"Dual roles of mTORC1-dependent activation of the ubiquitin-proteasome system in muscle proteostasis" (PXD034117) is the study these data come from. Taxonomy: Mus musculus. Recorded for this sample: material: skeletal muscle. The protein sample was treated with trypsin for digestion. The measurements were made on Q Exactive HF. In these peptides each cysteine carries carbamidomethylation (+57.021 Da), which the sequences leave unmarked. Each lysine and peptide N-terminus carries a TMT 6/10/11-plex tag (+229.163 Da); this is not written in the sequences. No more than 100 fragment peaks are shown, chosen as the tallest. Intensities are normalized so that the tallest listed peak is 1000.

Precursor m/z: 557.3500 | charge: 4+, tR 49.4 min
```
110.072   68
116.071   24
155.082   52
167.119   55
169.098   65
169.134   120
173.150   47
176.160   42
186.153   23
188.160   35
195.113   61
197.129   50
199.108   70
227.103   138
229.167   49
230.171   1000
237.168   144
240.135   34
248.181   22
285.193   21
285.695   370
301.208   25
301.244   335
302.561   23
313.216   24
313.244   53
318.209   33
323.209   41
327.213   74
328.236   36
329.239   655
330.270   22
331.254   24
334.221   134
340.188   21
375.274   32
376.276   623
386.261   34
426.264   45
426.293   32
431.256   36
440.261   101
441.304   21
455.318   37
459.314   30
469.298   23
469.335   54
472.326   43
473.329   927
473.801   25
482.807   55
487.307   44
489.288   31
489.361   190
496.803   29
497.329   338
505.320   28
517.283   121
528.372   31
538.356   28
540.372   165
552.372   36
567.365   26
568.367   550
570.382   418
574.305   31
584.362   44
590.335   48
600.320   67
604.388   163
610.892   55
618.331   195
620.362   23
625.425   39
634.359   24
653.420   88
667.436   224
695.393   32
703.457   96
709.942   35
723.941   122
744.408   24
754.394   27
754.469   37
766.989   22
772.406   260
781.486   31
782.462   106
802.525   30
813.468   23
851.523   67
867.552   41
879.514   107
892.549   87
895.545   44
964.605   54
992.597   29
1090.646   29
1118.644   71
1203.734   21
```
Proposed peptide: VPAAPPTKPEIPPPK
Match probability: 90%
Next best: -
Mods: only the fixed ones | Error: -2.1 ppm | Explained intensity: 68% | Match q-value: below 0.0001 | Protein: Titin (Ttn, A2ASS6) | Position in protein: 11885-11899 | Organism: Mus musculus | Observed mass: 2225.371 Da
Annotation: intact tag = 230.171, y2 = 473.329, b1 = 329.239, y1 = 376.276, b4 = 568.367, y3 = 570.382, y3^2 = 285.695, b3 = 497.329, a1 = 301.244, y4 = 667.436, a4 = 540.372, y2^2 = 237.168, int. PE = 227.103, y4^2 = 334.221, b10^2 = 723.941, int. PPTKPE = 879.514, int. PTKPE = 782.462, int. PPTK = 653.420, int. PT = 199.108, int. PA = 169.098, int. PP = 195.113, b8^2 = 610.892, int. PP-CO = 167.119, a3 = 469.335, int. PTKPEI = 895.545, int. KPE = 584.362, y2-H2O = 455.318, y3-H2O = 552.372, int. PAA = 240.135, b2 = 426.293, y10^2 = 781.486, int. TK = 459.314, int. PEI = 340.188, int. TK-H2O = 441.304
Another precursor seems to contribute: ASETPGPVVDLK [z=3] - y2 = 489.361, b3 = 517.283, y3 = 604.388, b4 = 618.331, y4 = 703.457, b6 = 772.406, y5 = 802.525